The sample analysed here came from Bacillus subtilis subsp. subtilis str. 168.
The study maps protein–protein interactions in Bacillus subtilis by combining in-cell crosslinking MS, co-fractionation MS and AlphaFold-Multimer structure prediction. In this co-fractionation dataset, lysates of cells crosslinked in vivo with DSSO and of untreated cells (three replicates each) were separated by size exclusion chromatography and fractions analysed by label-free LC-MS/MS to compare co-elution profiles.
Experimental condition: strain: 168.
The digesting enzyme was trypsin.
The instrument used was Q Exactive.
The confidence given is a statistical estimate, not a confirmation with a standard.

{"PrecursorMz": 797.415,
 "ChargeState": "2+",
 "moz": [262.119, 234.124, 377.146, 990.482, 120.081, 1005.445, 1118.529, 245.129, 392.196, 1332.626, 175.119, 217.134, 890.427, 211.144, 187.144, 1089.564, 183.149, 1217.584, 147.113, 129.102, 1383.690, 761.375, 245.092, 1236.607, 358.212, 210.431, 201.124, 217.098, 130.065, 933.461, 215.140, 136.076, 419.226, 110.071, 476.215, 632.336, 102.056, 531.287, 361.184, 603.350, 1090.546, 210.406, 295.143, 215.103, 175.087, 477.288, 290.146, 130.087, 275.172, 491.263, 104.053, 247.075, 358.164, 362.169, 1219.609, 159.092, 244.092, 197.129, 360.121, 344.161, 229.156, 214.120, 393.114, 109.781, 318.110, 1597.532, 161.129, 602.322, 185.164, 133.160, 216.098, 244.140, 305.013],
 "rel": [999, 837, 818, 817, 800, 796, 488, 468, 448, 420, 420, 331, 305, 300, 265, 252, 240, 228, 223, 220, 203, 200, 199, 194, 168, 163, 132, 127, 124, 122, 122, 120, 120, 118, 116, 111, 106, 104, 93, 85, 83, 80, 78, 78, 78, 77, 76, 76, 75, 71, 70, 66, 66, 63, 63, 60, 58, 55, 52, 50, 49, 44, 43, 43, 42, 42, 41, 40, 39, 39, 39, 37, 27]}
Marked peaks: nothing assigned
Match: none found